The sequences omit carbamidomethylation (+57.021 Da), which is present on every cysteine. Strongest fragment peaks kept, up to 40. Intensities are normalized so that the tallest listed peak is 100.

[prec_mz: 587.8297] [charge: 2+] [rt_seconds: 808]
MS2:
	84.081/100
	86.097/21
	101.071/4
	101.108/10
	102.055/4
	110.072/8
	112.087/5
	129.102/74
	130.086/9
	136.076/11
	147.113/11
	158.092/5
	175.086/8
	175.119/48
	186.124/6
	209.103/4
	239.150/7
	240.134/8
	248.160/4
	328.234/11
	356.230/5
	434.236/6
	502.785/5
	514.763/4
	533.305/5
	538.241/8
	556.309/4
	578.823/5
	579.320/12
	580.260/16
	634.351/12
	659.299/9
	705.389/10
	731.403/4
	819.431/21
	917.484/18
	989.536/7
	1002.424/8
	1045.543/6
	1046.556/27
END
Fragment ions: 175.119 = y1, 434.236 = y4, 533.305 = y5, 634.351 = y6, 705.389 = y7, 819.431 = y8, 989.536 = y10, 1046.556 = y11, 186.124 = b2, 356.230 = b4, 158.092 = y1-NH3, 101.108 = a1, 328.234 = a4, 578.823 = prec-H2O++, 579.320 = prec-NH3++, 84.081 = K-NH3 immonium, 86.097 = L/I immonium, 112.087 = R-NH3 immonium
Best match: KGGINATVSATR
Est. probability: 0.99
Other contenders: n/a
PTMs: none
Theoretical neutral mass: 1173.6466 Da
Precursor error: -1.5 ppm
Backbone bonds with an ion: 8 of 11
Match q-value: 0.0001
Source protein: Imidazolonepropionase (hutI, B5Y9A6)
Observed mass: 1173.645 Da

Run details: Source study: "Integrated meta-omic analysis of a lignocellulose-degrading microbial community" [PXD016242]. The sample: organism: SEM1b microbial consortium (Ruminiclostridium thermocellum, Coprothermobacter proteolyticus, Methanothermobacter thermautotrophicus and others); material: cells from culture; medium: spruce cellulose medium; time: 23 h. Digestion was done with trypsin. Fragmentation by HCD; spectra measured on Q Exactive.